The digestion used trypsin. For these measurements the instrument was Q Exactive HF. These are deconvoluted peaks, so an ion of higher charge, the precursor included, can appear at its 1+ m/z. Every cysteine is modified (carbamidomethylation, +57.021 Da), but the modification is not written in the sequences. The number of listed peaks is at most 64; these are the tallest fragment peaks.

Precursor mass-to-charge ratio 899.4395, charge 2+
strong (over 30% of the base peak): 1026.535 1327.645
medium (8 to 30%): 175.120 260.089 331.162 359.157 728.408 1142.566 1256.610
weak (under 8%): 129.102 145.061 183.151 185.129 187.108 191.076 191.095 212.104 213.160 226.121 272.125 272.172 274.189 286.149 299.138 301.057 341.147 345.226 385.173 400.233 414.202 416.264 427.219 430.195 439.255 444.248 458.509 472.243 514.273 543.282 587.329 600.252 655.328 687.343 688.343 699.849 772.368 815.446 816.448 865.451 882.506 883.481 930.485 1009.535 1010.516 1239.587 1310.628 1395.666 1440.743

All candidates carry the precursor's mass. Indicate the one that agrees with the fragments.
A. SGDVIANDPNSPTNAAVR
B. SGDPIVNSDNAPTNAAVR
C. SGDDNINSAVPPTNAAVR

Option A.

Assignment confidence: high
Marked peaks:
b2	145.06
y1	175.12
internal IA	185.13
internal PN	212.10
internal VI	213.16
b3	260.09
internal GDV	272.13
y2	274.19
internal PNS	299.14
a4	331.16
b4-H2O	341.15
y3	345.23
b4	359.16
internal IAND	414.20
y4	416.26
a5	444.25
b5	472.24
b6	543.28
y7	728.41
y8	815.45
y8 isotope	816.45
y10	1026.54